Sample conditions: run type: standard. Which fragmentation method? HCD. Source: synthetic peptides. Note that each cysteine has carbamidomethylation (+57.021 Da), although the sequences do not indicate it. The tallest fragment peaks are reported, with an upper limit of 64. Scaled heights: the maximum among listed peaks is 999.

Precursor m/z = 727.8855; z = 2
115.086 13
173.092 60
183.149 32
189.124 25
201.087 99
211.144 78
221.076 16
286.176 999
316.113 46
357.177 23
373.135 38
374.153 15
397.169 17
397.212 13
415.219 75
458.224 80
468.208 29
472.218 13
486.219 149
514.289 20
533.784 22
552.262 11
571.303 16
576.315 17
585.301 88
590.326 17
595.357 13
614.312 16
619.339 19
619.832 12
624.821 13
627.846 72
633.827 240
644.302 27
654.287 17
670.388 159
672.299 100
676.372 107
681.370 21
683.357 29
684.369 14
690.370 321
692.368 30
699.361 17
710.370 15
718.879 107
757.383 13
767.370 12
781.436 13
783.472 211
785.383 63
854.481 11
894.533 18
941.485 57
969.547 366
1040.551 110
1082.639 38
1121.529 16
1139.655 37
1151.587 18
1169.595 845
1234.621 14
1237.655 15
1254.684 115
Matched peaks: y(2) at 189.124, y(3) at 286.176, y(4) at 415.219, y(5) at 514.289, y(6) at 670.388, y(7) at 783.472, y(8) at 969.547, y(9) at 1082.639, y(10) at 1139.655, y(11) at 1254.684, y(11)++ at 627.846, y(12)++ at 692.368, b(2) at 201.087, b(3) at 316.113, b(4) at 373.135, b(5) at 486.219, b(6) at 672.299, b(7) at 785.383, b(8) at 941.485, b(9) at 1040.551, b(10) at 1169.595, b(10)++ at 585.301, b(11)++ at 633.827, b(12)++ at 690.370, y(4)-H2O at 397.212, y(11)-NH3 at 1237.655, y(11)-NH3++ at 619.339, y(12)-H2O++ at 683.357, b(5)-H2O at 468.208, b(6)-H2O at 654.287, b(7)-H2O at 767.370, b(10)-H2O at 1151.587, b(11)-H2O++ at 624.821, b(12)-H2O++ at 681.370, a(2) at 173.092, a(5) at 458.224, a(6) at 644.302, a(7) at 757.383, prec-H2O++ at 718.879, int. PL-CO at 183.149, int. PL at 211.144, int. DGLW at 472.218
Assignment: AEDGLWLRVEPLG
Estimated probability: 0.99
Not ruled out: -
Formula: C66H103N17O20; Theoretical neutral mass: 1453.7565 Da; Matched intensity: 92%; Neutral mass: 1453.756 Da